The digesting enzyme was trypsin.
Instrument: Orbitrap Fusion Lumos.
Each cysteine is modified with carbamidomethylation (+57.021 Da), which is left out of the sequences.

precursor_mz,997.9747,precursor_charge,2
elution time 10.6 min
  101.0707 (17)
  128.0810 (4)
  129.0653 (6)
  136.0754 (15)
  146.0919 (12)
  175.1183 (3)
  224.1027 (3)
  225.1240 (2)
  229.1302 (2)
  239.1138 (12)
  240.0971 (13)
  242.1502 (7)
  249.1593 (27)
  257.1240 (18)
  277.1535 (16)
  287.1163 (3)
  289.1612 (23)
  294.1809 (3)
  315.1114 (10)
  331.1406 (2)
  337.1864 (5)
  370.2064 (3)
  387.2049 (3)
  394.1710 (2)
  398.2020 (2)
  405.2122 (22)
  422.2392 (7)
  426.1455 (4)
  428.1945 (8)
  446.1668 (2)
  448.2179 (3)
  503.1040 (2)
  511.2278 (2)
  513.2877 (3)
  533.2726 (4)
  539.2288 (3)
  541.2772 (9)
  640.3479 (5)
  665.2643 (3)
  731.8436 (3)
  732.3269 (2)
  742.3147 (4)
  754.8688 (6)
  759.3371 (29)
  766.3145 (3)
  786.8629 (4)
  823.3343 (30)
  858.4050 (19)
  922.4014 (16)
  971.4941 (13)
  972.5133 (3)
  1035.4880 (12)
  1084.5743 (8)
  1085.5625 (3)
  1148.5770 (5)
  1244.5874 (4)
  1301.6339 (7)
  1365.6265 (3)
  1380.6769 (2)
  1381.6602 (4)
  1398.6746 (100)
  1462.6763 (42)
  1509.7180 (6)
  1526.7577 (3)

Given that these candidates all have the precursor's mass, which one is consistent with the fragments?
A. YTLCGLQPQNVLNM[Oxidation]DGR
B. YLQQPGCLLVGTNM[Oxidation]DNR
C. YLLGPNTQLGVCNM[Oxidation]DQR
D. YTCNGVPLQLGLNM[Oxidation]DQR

Answer: B
For the b and y ions, the match counts are 1 for A, 14 for B, 2 for C and 1 for D.

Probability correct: 0.99
Labelled peaks: 175.1183: y1 +R | 289.1612: y2 +N | 665.2643: y5 +NM[Oxidation]D | 766.3145: y6 +T | 823.3343: y7 +G | 922.4014: y8 +V | 1035.4880: y9 +L | 1148.5770: y10 +L | 1365.6265: y12 +GC | 1462.6763: y13 +P | 731.8436: y13++ | 277.1535: b2 +YL | 405.2122: b3 +Q | 533.2726: b4 +Q | 759.3371: y7-CH4SO | 858.4050: y8-CH4SO | 971.4941: y9-CH4SO | 1084.5743: y10-CH4SO | 1398.6746: y13-CH4SO | 786.8629: y14-H2O++ | 387.2049: b3-H2O | 249.1593: a2 | 315.1114: internal PGC | 331.1406: internal GCL | 370.2064: internal LQQ | 428.1945: internal PGCL | 541.2772: internal PGCLL | 640.3479: internal PGCLLV | 101.0707: Q immonium | 136.0754: Y immonium